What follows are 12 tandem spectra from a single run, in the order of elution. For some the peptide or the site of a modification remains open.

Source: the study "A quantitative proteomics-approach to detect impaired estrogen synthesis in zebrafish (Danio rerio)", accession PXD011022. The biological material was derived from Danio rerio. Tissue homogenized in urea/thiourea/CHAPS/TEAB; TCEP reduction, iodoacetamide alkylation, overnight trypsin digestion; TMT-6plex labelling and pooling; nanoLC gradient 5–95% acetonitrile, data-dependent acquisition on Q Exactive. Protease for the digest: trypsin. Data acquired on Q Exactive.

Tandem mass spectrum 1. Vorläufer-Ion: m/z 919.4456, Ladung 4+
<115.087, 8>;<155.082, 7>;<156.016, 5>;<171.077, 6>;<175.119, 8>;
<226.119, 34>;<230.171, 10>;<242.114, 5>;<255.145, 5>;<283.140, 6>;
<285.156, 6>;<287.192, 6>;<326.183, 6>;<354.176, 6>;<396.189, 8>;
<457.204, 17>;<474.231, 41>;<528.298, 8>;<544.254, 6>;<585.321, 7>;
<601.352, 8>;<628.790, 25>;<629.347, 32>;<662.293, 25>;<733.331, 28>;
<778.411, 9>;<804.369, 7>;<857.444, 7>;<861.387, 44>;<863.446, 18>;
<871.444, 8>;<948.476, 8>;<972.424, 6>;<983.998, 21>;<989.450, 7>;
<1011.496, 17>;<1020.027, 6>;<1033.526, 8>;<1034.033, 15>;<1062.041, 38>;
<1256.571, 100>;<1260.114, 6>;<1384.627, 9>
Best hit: [TMT6plex]-GPSGTP[Oxidation]GPDGNK[TMT6plex]GEP[Oxidation]GAVGPAGAP[Oxidation]GPQGAAGMP[Oxidation]GER
Assignment confidence: fair, 65%
Peak labels:
  175.119 y1 +R
  474.231 y4 +P[Oxidation]GE
  662.293 y6 +GM
  733.331 y7 +A
  804.369 y8 +A
  861.387 y9 +G
  989.450 y10 +Q
  1256.571 y13 +P[Oxidation]GP
  628.790 y13++
  1384.627 y15 +GA
  287.192 b1 +[TMT6plex]-G
  528.298 b4 +PSG
  629.347 b5 +T
  1011.496 b9
  863.446 b14++
  948.476 b16++ +P[Oxidation]G
  983.998 b17++ +A
  1033.526 b18++ +V
  1062.041 b19++ +G
  457.204 y4-NH3
  972.424 y10-NH3
  601.352 a5
  155.082 GP internal
  171.077 P[Oxidation]G internal
  226.119 PQ internal
  242.114 PSG internal
  283.140 GPQ internal
  285.156 GAVG internal
  354.176 PQGA internal
  396.189 P[Oxidation]GPQ internal
  230.171 whole tag
  1034.033 b18++ iso1

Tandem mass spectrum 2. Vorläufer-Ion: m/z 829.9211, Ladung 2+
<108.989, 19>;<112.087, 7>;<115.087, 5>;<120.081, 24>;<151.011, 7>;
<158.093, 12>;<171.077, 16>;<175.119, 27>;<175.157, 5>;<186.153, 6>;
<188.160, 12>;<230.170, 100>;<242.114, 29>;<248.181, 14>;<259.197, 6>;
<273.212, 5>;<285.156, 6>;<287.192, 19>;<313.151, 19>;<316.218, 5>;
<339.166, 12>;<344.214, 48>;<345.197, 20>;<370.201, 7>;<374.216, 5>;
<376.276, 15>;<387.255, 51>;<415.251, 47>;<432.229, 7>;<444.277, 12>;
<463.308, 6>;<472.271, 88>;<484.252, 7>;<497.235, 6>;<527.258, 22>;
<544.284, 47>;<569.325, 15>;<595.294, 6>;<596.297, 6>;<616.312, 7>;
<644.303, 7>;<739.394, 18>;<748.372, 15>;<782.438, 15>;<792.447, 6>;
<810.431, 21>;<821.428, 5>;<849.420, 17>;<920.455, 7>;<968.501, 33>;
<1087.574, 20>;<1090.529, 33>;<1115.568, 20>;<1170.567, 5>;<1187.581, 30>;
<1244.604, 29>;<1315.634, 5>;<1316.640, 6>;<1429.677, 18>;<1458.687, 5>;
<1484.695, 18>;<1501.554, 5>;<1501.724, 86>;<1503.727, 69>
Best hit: [TMT6plex]-GGAGPP[Oxidation]GATGFP[Oxidation]GAAGR
Assignment confidence: fair, 75%
Peak labels:
  175.119 y1 +R
  374.216 y4 +AAG
  544.284 y6 +P[Oxidation]G
  748.372 y8 +GF
  849.420 y9 +T
  920.455 y10 +A
  1090.529 y12 +P[Oxidation]G
  1187.581 y13 +P
  1244.604 y14 +G
  1315.634 y15 +A
  287.192 b1 +[TMT6plex]-G
  344.214 b2 +G
  415.251 b3 +A
  472.271 b4 +G
  569.325 b5 +P
  739.394 b7 +P[Oxidation]G
  810.431 b8 +A
  968.501 b10 +TG
  1115.568 b11 +F
  158.093 y1-NH3
  527.258 y6-NH3
  259.197 a1
  316.218 a2
  387.255 a3
  444.277 a4
  782.438 a8
  1087.574 a11
  171.077 P[Oxidation]G internal
  242.114 P[Oxidation]GA internal
  313.151 P[Oxidation]GAA internal
  339.166 AGPP[Oxidation] internal
  497.235 PP[Oxidation]GATG internal
  112.087 imm. R-NH3
  120.081 imm. F
  230.170 whole tag
  1316.640 y15 iso1

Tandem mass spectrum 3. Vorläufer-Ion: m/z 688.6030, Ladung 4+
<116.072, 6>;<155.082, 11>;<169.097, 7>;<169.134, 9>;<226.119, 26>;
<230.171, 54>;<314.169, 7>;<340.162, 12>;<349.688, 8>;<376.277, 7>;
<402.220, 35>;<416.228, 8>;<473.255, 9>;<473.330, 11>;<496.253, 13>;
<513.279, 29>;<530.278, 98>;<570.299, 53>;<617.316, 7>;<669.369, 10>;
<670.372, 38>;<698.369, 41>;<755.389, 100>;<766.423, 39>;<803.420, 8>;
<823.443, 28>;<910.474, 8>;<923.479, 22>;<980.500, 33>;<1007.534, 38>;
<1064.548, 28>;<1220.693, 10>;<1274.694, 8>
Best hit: [TMT6plex]-GDAGPAGPAGPAGNTGPLGPSGPVGPP[Oxidation]GAR
Assignment confidence: fair, 70%
Peak labels:
  416.228 y4
  513.279 y5 +P
  570.299 y6 +G
  669.369 y7 +V
  766.423 y8 +P
  823.443 y9 +G
  910.474 y10 +S
  1007.534 y11 +P
  1064.548 y12 +G
  1274.694 y14 +PL
  402.220 b2 +[TMT6plex]-GD
  473.255 b3 +A
  530.278 b4 +G
  698.369 b6 +PA
  755.389 b7 +G
  923.479 b9 +PA
  980.500 b10 +G
  496.253 y5-NH3
  670.372 a6
  155.082 GP internal
  169.097 PA internal
  226.119 AGP internal
  340.162 PAGN internal
  230.171 whole tag

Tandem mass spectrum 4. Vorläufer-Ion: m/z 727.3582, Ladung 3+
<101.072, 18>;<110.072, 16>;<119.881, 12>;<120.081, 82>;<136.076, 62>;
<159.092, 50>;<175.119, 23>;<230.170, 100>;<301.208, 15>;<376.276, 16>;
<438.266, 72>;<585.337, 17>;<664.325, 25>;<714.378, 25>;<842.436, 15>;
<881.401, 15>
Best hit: [TMT6plex]-AHFEQWGTLTDC[Carbamidomethyl]VVMR picked at isotope +1
Assignment confidence: good, 90%
Mods: a TMT 6/10/11-plex tag on the N-terminus and carbamidomethylation on C12 | Intensity explained: 81% | Bond coverage: 7 of 15 | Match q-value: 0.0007 | Species: Danio rerio
Peak labels:
  175.119 y1 +R
  664.325 y5
  301.208 b1 +[TMT6plex]-A
  438.266 b2 +H
  585.337 b3 +F
  714.378 b4 +E
  842.436 b5 +Q
  101.072 imm. Q
  110.072 imm. H
  120.081 imm. F
  159.092 imm. W
  230.170 whole tag

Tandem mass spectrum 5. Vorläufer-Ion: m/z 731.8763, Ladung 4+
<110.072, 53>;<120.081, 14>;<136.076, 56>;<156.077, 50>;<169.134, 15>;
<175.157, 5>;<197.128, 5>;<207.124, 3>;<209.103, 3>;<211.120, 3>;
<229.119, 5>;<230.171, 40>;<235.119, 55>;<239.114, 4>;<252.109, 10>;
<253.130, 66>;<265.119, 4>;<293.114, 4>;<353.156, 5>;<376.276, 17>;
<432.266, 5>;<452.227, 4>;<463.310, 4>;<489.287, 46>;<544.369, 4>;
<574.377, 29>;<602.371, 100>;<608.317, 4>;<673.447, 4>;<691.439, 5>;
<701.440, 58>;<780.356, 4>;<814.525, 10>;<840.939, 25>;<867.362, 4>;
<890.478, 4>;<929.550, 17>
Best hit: [TMT6plex]-TTGIVLDAGDGVTHNVPVYEGYALPH
Assignment confidence: good, 90%
Mods: a TMT 6/10/11-plex tag on the N-terminus | Error: -5.4 ppm | Intensity explained: 91% | Bond coverage: 10 of 25 | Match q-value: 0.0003 | Termini: one end was not made by the enzyme
Peak labels:
  156.077 y1 +H
  253.130 y2 +P
  432.266 b2 +[TMT6plex]-TT
  489.287 b3 +G
  602.371 b4 +I
  701.440 b5 +V
  814.525 b6 +L
  929.550 b7 +D
  840.939 b15++
  890.478 b16++ +V
  235.119 y2-H2O
  574.377 a4
  673.447 a5
  169.134 VP-CO internal
  197.128 VP internal
  211.120 TH-CO internal
  229.119 LD internal
  239.114 TH internal
  252.109 HN internal
  265.119 YE-CO internal
  293.114 YE internal
  353.156 THN internal
  452.227 VTHN internal
  110.072 imm. H
  136.076 imm. Y
  230.171 whole tag

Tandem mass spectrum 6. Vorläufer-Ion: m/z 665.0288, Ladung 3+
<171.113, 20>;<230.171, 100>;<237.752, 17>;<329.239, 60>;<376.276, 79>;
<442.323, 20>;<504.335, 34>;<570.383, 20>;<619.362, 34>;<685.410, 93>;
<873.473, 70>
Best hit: [TMT6plex]-VLQDMGLPTGMDQK[TMT6plex] picked at isotope +2
Assignment confidence: firm, 99%
Mods: a TMT 6/10/11-plex tag on the N-terminus and a TMT 6/10/11-plex tag on K14 | Intensity explained: 97% | Bond coverage: 8 of 13 | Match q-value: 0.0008
Peak labels:
  376.276 y1 +K[TMT6plex]
  504.335 y2 +Q
  619.362 y3 +D
  329.239 b1 +[TMT6plex]-V
  442.323 b2 +L
  570.383 b3 +Q
  685.410 b4 +D
  873.473 b6 +MG
  171.113 GL internal
  230.171 whole tag

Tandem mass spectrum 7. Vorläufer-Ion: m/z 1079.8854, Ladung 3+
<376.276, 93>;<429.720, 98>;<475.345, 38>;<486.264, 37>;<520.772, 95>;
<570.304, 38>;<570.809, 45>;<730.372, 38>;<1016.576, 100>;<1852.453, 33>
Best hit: [TMT6plex]-AYHEQLSVVEITNAC[Carbamidomethyl]FEPANQMVK[TMT6plex] picked at isotope +1
Assignment confidence: good, 90%
Mods: a TMT 6/10/11-plex tag on the N-terminus, carbamidomethylation on C15 and a TMT 6/10/11-plex tag on K24 | Intensity explained: 95% | Bond coverage: 6 of 23 | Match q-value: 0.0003 | Species: Danio rerio
Peak labels:
  376.276 y1 +K[TMT6plex]
  475.345 y2 +V
  1016.576 y7
  730.372 b4
  429.720 b5++ +Q
  486.264 b6++ +L
  520.772 b7-H2O++
  570.304 b8-H2O++
  570.809 b8-H2O++ iso1

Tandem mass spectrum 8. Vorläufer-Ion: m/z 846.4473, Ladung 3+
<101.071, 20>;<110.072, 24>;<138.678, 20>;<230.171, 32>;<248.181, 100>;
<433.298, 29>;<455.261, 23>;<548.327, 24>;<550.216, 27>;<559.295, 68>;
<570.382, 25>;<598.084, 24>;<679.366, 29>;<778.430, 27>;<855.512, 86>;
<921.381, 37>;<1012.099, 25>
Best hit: [TMT6plex]-GAVIGIDLGTTN[Deamidated]SC[Carbamidomethyl]VAVMDGK[TMT6plex]
Assignment confidence: fair, 75%
Alternative assignments: [TMT6plex]-GAVIGIDLGTTNSC[Carbamidomethyl]VAVMDGK[TMT6plex] picked at isotope +1, speculative, 10%
A deamidated peptide is hard to tell from a heavier isotope of the unmodified one.
Species: Danio rerio
Peak labels (top candidate):
  433.298 y2 +GK[TMT6plex]
  548.327 y3 +D
  679.366 y4 +M
  778.430 y5 +V
  570.382 b4
  855.512 b7 +GID
  230.171 whole tag

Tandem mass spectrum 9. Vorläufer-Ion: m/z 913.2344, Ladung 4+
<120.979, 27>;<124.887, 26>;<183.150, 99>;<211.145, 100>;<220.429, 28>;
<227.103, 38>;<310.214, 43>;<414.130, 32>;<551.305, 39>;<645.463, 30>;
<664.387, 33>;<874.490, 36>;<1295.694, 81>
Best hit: [TMT6plex]-YASIC[Carbamidomethyl]QQN[Deamidated]GIVPIVEPEILPDGEHDLK[TMT6plex]R
Assignment confidence: tentative, 50%
Peak labels:
  645.463 y3 +LK[TMT6plex]R
  1295.694 y9
  874.490 y13++
  551.305 b3 +[TMT6plex]-YAS
  664.387 b4 +I
  310.214 IVP internal

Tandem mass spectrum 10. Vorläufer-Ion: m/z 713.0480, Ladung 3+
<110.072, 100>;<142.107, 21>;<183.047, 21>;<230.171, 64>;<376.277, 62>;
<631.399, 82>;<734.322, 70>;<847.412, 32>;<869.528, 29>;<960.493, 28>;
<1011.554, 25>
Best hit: [TMT6plex]-MEEDILLLEDQNSK[TMT6plex] picked at isotope +2
Assignment confidence: good, 90%
Mods: a TMT 6/10/11-plex tag on the N-terminus and a TMT 6/10/11-plex tag on K14 | Intensity explained: 48% | Bond coverage: 4 of 13 | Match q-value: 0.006 | Species: Danio rerio
Peak labels:
  376.277 y1 +K[TMT6plex]
  734.322 b4
  847.412 b5 +I
  960.493 b6 +L
  230.171 whole tag

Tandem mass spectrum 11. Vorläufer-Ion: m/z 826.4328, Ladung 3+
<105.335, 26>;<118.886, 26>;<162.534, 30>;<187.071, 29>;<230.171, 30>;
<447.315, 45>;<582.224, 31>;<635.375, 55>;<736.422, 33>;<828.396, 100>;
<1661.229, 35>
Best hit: [TMT6plex]-C[Carbamidomethyl]FSFGIGEGASTALITGMAK[TMT6plex] picked at isotope +1
Assignment confidence: tentative, 60%
Peak labels:
  447.315 y2 +AK[TMT6plex]
  635.375 y4 +GM
  736.422 y5 +T
  828.396 b5
  187.071 GE internal
  230.171 whole tag

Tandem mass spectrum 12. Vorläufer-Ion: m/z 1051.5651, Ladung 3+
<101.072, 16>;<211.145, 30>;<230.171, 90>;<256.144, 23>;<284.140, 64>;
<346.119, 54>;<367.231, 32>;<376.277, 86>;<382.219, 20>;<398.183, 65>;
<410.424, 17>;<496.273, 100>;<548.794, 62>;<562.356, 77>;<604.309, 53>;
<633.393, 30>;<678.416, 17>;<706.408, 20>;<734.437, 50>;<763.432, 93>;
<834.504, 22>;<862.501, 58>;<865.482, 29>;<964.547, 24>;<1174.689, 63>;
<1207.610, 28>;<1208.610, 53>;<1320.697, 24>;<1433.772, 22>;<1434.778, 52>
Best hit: [TMT6plex]-HEPIGVC[Carbamidomethyl]GQIIPWNFPLVMTAWK[TMT6plex] picked at isotope +1
Assignment confidence: good, 90%
Alternative assignments: [TMT6plex]-HEPIGVC[Carbamidomethyl]GQIIPWN[Deamidated]FPLVMTAWK[TMT6plex], speculative, 10%
A deamidated peptide is hard to tell from a heavier isotope of the unmodified one.
Mods: a TMT 6/10/11-plex tag on the N-terminus, carbamidomethylation on C7 and a TMT 6/10/11-plex tag on K23 | Intensity explained: 94% | Bond coverage: 15 of 22 | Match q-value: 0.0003 | Species: Danio rerio
Peak labels (top candidate):
  376.277 y1 +K[TMT6plex]
  562.356 y2 +W
  633.393 y3 +A
  734.437 y4 +T
  865.482 y5 +M
  964.547 y6 +V
  1174.689 y8 +PL
  367.231 b1 +[TMT6plex]-H
  496.273 b2 +E
  706.408 b4 +PI
  763.432 b5 +G
  382.219 b5++
  862.501 b6 +V
  1207.610 b9 +C[Carbamidomethyl]GQ
  604.309 b9++
  1320.697 b10 +I
  1433.772 b11 +I
  678.416 a4
  834.504 a6
  211.145 PI internal
  256.144 PW-CO internal
  284.140 PW internal
  346.119 C[Carbamidomethyl]GQ internal
  398.183 PWN internal
  101.072 imm. Q
  230.171 whole tag
  1208.610 b9 iso1
  1434.778 b11 iso1